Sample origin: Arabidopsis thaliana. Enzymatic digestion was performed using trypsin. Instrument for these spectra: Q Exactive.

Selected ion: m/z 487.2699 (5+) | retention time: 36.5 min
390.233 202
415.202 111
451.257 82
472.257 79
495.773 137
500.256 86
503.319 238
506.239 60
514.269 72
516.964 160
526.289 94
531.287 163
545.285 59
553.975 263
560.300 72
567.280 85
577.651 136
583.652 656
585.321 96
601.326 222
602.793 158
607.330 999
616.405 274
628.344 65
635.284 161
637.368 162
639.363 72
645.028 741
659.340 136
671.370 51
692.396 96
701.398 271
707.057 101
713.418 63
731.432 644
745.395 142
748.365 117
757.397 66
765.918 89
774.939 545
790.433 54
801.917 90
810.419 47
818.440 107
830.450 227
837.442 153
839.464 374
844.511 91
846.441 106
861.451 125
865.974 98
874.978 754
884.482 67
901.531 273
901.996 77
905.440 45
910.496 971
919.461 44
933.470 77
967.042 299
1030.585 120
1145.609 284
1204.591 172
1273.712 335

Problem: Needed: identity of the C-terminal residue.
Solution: K (lysine).

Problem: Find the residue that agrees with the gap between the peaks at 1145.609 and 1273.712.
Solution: Gap: 128.103 | Match: lysine (K) | Residue mass: 128.095

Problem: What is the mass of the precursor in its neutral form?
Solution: Evaluating 5 × (m/z − 1.00728) gives 2431.313 Da.

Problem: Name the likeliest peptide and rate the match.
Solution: VVDWLAAEFKKDEGIDLLKDK
How sure: very strong

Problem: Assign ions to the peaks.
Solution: y3 (390.233), internal-DWL (415.202), a4 (472.257), b4 (500.256), y4 (503.319), internal-VDWL (514.269), y13+++ (516.964), y15+++ (583.652), y16+++ (607.330), y5 (616.405), y11-H2O++ (628.344), y17+++ (645.028), y12-H2O++ (692.396), y12++ (701.398), y18+++ (707.057), y6-H2O (713.418), y6 (731.432), y19+++ (745.395), b13-H2O++ (757.397), y13-H2O++ (765.918), y13++ (774.939), y14-H2O++ (830.450), y14++ (839.464), y7 (844.511), y15-H2O++ (865.974), y15++ (874.978), y8 (901.531), y16-NH3++ (901.996), y16++ (910.496), y17++ (967.042), y9 (1030.585), y10 (1145.609), y11 (1273.712)